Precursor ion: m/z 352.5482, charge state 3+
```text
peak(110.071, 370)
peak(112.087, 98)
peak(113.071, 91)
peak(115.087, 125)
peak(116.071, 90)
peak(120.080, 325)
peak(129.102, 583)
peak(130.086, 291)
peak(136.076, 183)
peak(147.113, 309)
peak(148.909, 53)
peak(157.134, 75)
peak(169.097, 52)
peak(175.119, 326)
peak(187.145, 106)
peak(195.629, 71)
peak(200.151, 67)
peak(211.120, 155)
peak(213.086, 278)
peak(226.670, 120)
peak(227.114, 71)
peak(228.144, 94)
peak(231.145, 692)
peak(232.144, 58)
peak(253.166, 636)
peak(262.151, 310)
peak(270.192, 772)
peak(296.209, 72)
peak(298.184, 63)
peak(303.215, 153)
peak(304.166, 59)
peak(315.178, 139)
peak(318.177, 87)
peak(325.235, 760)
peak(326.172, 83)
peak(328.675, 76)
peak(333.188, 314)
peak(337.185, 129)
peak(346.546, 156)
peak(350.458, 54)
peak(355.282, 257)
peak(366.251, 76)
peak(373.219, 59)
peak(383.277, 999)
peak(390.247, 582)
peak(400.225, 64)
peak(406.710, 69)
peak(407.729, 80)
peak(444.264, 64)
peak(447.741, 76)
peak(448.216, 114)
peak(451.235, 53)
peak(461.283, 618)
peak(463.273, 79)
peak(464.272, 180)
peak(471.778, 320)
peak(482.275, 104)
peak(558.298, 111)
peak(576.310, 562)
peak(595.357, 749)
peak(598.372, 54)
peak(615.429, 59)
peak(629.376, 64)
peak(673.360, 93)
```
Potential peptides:
* LRLPDASRK (very high)
Modified residues: none | Mass error: -1.8 ppm | Backbone bonds with an ion: 8 of 8 | Neutral mass: 1054.623 Da | Residues the ladder does not order: none
Annotation:
```text
peak(110.071, 370) ?
peak(112.087, 98) Imm-R-NH3
peak(113.071, 91) ?
peak(115.087, 125) ?
peak(116.071, 90) ?
peak(120.080, 325) ?
peak(129.102, 583) y1-H2O
peak(130.086, 291) y1-NH3
peak(136.076, 183) ?
peak(147.113, 309) y1
peak(148.909, 53) ?
peak(157.134, 75) ?
peak(169.097, 52) ?
peak(175.119, 326) ?
peak(187.145, 106) ?
peak(195.629, 71) y3^2+
peak(200.151, 67) ?
peak(211.120, 155) ?
peak(213.086, 278) int PD
peak(226.670, 120) ?
peak(227.114, 71) ?
peak(228.144, 94) ?
peak(231.145, 692) y4^2+
peak(232.144, 58) ?
peak(253.166, 636) b2-NH3
peak(262.151, 310) ?
peak(270.192, 772) b2
peak(296.209, 72) ?
peak(298.184, 63) b5^2+
peak(303.215, 153) y2
peak(304.166, 59) ?
peak(315.178, 139) int ASR
peak(318.177, 87) ?
peak(325.235, 760) ?
peak(326.172, 83) int LPD
peak(328.675, 76) y6-NH3^2+
peak(333.188, 314) ?
peak(337.185, 129) y6^2+
peak(346.546, 156) parent-H2O^3+
peak(350.458, 54) ?
peak(355.282, 257) a3
peak(366.251, 76) b3-NH3
peak(373.219, 59) y3-NH3
peak(383.277, 999) b3
peak(390.247, 582) y3
peak(400.225, 64) ?
peak(406.710, 69) ?
peak(407.729, 80) ?
peak(444.264, 64) ?
peak(447.741, 76) ?
peak(448.216, 114) ?
peak(451.235, 53) ?
peak(461.283, 618) y4
peak(463.273, 79) ?
peak(464.272, 180) ?
peak(471.778, 320) y8^2+
peak(482.275, 104) int RLPD
peak(558.298, 111) y5-H2O
peak(576.310, 562) y5
peak(595.357, 749) b5
peak(598.372, 54) ?
peak(615.429, 59) ?
peak(629.376, 64) ?
peak(673.360, 93) y6
```

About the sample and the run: Organisms in this study: Homo sapiens and Mus musculus. Experimental condition: strain: C57BL/6; material: cerebellum; genotype: Sacs knockout; extract: whole tissue lysate (8 M urea); method: Orbitrap Exploris 480. Cleaved with trypsin. Fragmentation mode: HCD.